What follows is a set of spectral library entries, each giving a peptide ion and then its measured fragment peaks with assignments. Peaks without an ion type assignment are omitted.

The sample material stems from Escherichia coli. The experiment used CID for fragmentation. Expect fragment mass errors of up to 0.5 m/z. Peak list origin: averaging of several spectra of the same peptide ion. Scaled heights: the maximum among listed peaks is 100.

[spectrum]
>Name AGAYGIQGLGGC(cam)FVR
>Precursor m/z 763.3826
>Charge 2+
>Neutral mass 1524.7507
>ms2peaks
335.10 → 5 "a4"
420.30 → 5 "b5"
421.30 → 6 "y3"
505.20 → 14 "a6"
515.20 → 7 "b6-H2O"
533.10 → 20 "b6"
581.30 → 16 "y4"
638.20 → 29 "y5"
639.30 → 8 "y5 isotope"
643.20 → 11 "b7-H2O"
661.20 → 18 "b7"
662.30 → 5 "b7 isotope"
663.80 → 17 "y12^2"
695.30 → 100 "y6"
696.20 → 26 "y6 isotope"
699.40 → 5 "y13^2"
700.40 → 6 "b8-H2O"
701.30 → 6 "b8-NH3"
718.30 → 7 "b8"
754.50 → 32 "parent-H2O^2"
808.40 → 16 "y7"
809.40 → 6 "y7 isotope"
813.20 → 21 "b9-H2O"
831.20 → 23 "b9"
832.20 → 9 "b9 isotope"
865.40 → 93 "y8"
866.40 → 38 "y8 isotope"
870.30 → 9 "b10-H2O"
888.30 → 9 "b10"
927.30 → 13 "b11-H2O"
976.30 → 11 "y9-NH3"
993.30 → 68 "y9"
994.40 → 31 "y9 isotope"
1106.30 → 11 "y10"
1107.30 → 5 "y10 isotope"
1163.50 → 24 "y11"
1164.40 → 12 "y11 isotope"
Confidence in the match: 0.99

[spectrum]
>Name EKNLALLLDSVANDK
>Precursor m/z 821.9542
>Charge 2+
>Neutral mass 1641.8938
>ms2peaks
376.20 → 10 "y3"
447.20 → 18 "y4"
467.10 → 10 "b4-H2O"
538.30 → 14 "b5-H2O"
546.30 → 8 "y5"
633.30 → 64 "y6"
634.20 → 25 "y6 isotope"
651.30 → 32 "b6-H2O"
669.30 → 13 "b6"
748.30 → 73 "y7"
749.30 → 23 "y7 isotope"
757.30 → 16 "y14^2"
764.30 → 27 "b7-H2O"
782.30 → 24 "b7"
783.40 → 9 "b7 isotope"
813.00 → 100 "parent-H2O^2"
861.30 → 75 "y8"
877.40 → 18 "b8-H2O"
895.40 → 17 "b8"
974.40 → 86 "y9"
975.40 → 32 "y9 isotope"
992.50 → 17 "b9-H2O"
1010.50 → 24 "b9"
1011.60 → 11 "b9 isotope"
1087.50 → 69 "y10"
1088.60 → 31 "y10 isotope"
1158.50 → 49 "y11"
1159.60 → 30 "y11 isotope"
1267.60 → 9 "b12"
1271.70 → 13 "y12"
1478.80 → 8 "b14-H2O"
1496.70 → 11 "b14"
Confidence in the match: 0.99